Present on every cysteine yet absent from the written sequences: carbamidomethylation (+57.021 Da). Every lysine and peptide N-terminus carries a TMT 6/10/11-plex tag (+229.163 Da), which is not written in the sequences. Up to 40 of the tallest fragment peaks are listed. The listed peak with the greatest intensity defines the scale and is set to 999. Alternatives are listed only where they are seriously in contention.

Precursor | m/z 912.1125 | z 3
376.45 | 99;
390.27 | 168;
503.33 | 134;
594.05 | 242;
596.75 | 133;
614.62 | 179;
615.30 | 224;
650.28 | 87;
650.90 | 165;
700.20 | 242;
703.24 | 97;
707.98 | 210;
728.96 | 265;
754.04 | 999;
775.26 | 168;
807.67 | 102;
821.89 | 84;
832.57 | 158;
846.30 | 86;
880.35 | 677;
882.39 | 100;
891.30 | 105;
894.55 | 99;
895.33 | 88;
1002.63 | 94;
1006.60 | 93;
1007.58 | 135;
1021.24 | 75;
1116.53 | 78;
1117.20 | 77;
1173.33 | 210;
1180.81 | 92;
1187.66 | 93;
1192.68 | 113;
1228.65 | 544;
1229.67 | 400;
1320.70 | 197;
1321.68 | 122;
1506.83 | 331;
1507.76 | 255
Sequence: TITTEACGEQWPEGLEAEISQR
Confidence: 0.99
Mods: only the fixed ones
Monoisotopic mass: 2733.3119 Da
Error: +1.4 ppm
Intensity explained: 57%
Backbone bonds with an ion: 8 of 21
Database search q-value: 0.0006
Protein match: Pyruvate, phosphate dikinase (PPDK, A0SNX6)
Organism: Paratrimastix pyriformis
Observed mass: 2733.316 Da
Stretches of unproven order: T1-C7, G8-E9, P12-E13, G14-L15, E16-E18, S20-R22
Annotated peaks: y3 = 390.27, y4 = 503.33, y7 = 832.57, y9 = 1002.63, y11 = 1228.65, y12(2+) = 707.98, b7 = 1006.60, b9 = 1192.68, b10 = 1320.70, b11 = 1506.83, b11(2+) = 754.04, b18(2+) = 1116.53, b19(2+) = 1173.33, b16-H2O(2+) = 1007.58, y11(2+) or y5-NH3 = 615.30, y11+i = 1229.67, b10+i = 1321.68, b11+i = 1507.76

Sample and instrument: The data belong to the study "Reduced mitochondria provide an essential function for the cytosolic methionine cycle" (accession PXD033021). The specimen is from Paratrimastix pyriformis. The sample: material: cells; tmt channels: differential centrifugation subcellular fractions (LOPIT). The protein sample was treated with trypsin for digestion. MS instrument: Orbitrap Fusion | fragmentation: CID. Fragment masses are of low resolution, good to about 0.5 m/z.